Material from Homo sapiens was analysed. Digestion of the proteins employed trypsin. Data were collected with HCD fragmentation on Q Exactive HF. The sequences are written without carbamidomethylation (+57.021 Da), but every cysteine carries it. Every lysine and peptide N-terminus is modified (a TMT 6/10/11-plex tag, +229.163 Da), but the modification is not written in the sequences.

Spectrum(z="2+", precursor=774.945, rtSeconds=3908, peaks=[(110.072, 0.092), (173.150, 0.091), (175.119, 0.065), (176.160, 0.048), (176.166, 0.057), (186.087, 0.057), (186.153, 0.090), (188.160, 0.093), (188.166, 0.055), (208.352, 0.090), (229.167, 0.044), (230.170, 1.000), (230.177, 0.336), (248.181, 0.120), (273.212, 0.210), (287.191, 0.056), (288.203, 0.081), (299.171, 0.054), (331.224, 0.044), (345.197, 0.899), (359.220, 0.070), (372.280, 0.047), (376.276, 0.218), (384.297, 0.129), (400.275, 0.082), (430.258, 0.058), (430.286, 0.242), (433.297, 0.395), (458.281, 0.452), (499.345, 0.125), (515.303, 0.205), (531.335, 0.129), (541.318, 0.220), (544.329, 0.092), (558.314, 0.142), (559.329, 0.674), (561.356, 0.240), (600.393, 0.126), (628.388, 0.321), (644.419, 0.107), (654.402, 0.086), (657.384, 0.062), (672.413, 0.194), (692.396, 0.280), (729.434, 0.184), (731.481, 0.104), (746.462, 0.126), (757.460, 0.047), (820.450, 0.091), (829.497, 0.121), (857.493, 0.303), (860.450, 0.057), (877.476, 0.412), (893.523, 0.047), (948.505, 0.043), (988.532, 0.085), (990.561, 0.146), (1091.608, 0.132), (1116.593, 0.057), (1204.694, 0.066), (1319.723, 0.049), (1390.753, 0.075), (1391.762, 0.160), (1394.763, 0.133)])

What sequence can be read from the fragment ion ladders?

Precursor record: m/z 774.945 | charge 2+ | neutral mass 1547.875 Da.

Reading the y ions from the C-terminus, with water plus a proton (19.018) as the start:
y1 376.276: +357.258 = K(+229.16)
y2 433.297: +57.021 = G
y3 561.356: +128.059 = Q
y4 692.396: +131.040 = M
y5 820.450: +128.054 = Q
y6 877.476: +57.026 = G
y7 990.561: +113.085 = L/I
y8 1091.608: +101.047 = T
y9 1204.694: +113.086 = L/I
Whole peptide (MH+) minus the last y ion: 344.19 = D with the terminal +229.16

b series, reading in from the N-terminus, initial value a proton (1.007):
b1 345.197: +344.190 = D with the terminal +229.16
b2 458.281: +113.084 = L/I
b3 559.329: +101.048 = T
b4 672.413: +113.084 = L/I
b5 729.434: +57.021 = G
b6 857.493: +128.059 = Q
b7 988.532: +131.039 = M
b8 1116.593: +128.061 = Q
Interval from the last b ion to the full peptide (MH+ less H2O): 414.28 = a gap that may be G + K(+229.16) (this step gives no order)

DLTIGQMQGK, calculated mass 1547.875 Da, is the peptide that was matched. Caveat: nothing in these steps tells L from I.

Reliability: high
Assignments: [(230.170, "cleaved tag"), (345.197, "b1"), (559.329, "b3"), (458.281, "b2"), (877.476, "y6"), (433.297, "y2"), (857.493, "b6"), (692.396, "y4"), (430.286, "a2"), (561.356, "y3"), (541.318, "b3-18"), (376.276, "y1"), (672.413, "b4"), (729.434, "b5"), (990.561, "y7"), (1091.608, "y8"), (531.335, "a3"), (829.497, "a6"), (644.419, "a4"), (544.329, "y3-17"), (820.450, "y5"), (654.402, "b4-18"), (988.532, "b7"), (1204.694, "y9"), (860.450, "y6-17"), (186.087, "internal-GQ"), (1116.593, "b8"), (299.171, "internal-IGQ")]